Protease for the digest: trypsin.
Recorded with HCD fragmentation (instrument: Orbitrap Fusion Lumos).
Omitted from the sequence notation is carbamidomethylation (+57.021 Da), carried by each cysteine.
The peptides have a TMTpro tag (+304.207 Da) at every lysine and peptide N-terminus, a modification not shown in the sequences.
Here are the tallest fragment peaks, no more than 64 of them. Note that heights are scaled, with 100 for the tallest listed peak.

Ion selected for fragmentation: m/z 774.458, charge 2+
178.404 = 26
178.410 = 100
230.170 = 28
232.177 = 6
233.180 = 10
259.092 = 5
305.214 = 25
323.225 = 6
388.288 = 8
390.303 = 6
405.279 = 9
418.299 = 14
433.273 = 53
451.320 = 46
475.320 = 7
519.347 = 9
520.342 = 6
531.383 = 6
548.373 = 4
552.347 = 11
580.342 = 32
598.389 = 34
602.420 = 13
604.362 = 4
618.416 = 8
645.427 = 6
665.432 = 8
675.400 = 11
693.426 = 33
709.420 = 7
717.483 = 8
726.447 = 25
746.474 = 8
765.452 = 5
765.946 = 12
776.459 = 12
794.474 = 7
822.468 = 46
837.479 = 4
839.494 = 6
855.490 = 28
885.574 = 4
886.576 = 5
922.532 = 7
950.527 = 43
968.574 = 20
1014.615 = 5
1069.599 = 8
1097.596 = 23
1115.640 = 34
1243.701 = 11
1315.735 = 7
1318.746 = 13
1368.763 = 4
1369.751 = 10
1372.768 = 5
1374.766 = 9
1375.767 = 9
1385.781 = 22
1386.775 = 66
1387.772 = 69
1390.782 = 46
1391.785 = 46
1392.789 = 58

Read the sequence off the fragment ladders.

For the precursor at m/z 774.458 in charge state 2+, the neutral mass is 1546.901 Da.

With water plus a proton (19.018) as the starting point, the y ladder from the C-terminus reads:
y1 451.320: +432.302 = K(+304.21)
y2 598.389: +147.069 = F
y3 726.447: +128.058 = Q
y4 855.490: +129.043 = E
y5 968.574: +113.084 = L/I
y6 1115.640: +147.066 = F
Last y ion to whole peptide (MH+): 432.27 = Q with the terminal +304.21

b ladder (N-terminus first), start = proton (1.007):
b1 433.273: +432.266 = Q with the terminal +304.21
b2 580.342: +147.069 = F
b3 693.426: +113.084 = L/I
b4 822.468: +129.042 = E
b5 950.527: +128.059 = Q
b6 1097.596: +147.069 = F
Last b ion to MH+ minus water: 432.30 = K(+304.21)

Match: QFLEQFK, calculated mass 1546.900 Da. The steps do not tell L from I, so the letters chosen there are not shown by the ladders.

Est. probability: 0.99
Fragment annotation:
305.21: whole tag
405.28: a1
433.27: b1
451.32: y1
552.35: a2
580.34: b2
598.39: y2
665.43: a3
693.43: b3
709.42: y3-NH3
726.45: y3
765.45: precursor-H2O(2+)
765.95: precursor-NH3(2+)
794.47: a4
822.47: b4
837.48: y4-H2O
855.49: y4
922.53: a5
950.53: b5
968.57: y5
1069.60: a6
1097.60: b6
1115.64: y6